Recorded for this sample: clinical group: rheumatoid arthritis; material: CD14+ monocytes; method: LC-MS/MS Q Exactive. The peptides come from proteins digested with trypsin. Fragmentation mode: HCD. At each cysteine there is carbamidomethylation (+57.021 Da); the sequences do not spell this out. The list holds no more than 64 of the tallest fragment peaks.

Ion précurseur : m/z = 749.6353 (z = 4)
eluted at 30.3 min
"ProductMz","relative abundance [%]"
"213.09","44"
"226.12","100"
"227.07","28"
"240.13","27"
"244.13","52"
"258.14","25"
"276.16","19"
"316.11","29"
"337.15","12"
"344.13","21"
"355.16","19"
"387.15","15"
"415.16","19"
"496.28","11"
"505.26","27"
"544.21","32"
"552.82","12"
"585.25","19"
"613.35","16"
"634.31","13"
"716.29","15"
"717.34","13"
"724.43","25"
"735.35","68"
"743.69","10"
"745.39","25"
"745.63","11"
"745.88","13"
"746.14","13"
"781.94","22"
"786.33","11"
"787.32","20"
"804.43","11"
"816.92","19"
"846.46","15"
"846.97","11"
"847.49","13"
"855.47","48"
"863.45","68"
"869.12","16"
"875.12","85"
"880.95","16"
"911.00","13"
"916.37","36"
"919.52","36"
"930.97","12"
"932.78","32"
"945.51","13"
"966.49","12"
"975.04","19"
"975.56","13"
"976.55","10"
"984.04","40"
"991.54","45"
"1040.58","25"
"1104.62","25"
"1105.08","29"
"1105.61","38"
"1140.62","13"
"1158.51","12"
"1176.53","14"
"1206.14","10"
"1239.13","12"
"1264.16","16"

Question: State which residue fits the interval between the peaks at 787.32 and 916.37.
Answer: The observed gap, 129.05, agrees with the residue mass of glutamate (E), 129.04.

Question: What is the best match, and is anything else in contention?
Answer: [+42.0106]-SDKPDMAEIEKFDKSKLKKTETQEK
Probability: 99%
Lower-ranked matches: none

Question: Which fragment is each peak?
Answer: y22+++ 875.12; y6 735.35; y7 863.45; y4-H2O++ 244.13; y14++ 855.47; y8 991.54; PD internal 213.09; y16++ 984.04; b8 916.37; y15++ 919.52; PDMAE internal 544.21; b2-H2O 227.07; y4 505.26; precursor-NH3++++ 745.39; y2-H2O 258.14; y9 1104.62; y17++ 1040.58; y12++ 724.43; y13++ 781.94; PDM internal 344.13; b7 787.32; b3-H2O 355.16; b5 585.25; PDMA internal 415.16; y2 276.16; y16-H2O++ 975.04; y15+++ 613.35; b6 716.29; y15-NH3++ 911.00; y5 634.31; y19++ 1140.62; b12++ 717.34; y9++ 552.82; b10 1158.51; y8++ 496.28; y20+++ 804.43; y14-NH3++ 846.97; y20++ 1206.14

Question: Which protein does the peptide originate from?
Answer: Thymosin beta-4 (TMSB4X, P62328), residues 2 to 26.

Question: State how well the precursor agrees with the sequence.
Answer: With a calculated m/z of 749.6378, the error comes to -3.3 ppm.